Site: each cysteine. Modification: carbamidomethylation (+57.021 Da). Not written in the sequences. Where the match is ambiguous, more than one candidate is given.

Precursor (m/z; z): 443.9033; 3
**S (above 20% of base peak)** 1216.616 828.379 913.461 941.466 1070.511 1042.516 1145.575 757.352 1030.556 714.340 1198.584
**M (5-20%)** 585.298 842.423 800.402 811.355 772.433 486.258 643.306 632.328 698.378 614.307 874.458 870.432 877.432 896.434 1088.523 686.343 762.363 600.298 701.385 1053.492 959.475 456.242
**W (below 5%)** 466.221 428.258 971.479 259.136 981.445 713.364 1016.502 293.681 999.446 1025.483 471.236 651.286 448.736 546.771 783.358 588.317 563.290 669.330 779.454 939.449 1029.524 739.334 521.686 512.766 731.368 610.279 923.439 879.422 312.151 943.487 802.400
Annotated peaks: y5 at 632.328; y7 at 874.458; y8 at 1030.556; y9 at 1145.575; y10 at 1216.616; b6 at 698.378; b8 at 941.466; b8++ at 471.236; y4-NH3 at 486.258; y5-H2O at 614.307; y10-H2O at 1198.584; y10-NH3++ at 600.298
Suggested sequence: IADRIEENLEK, probability 95%
Formula: C56H96N16O21 | Intensity explained: 35% | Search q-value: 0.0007 | Order taken from the database: I5-E6, E7-N8, L9-K11

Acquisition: Proteins were subjected to digestion with trypsin. Mass spectrometer: timsTOF Pro.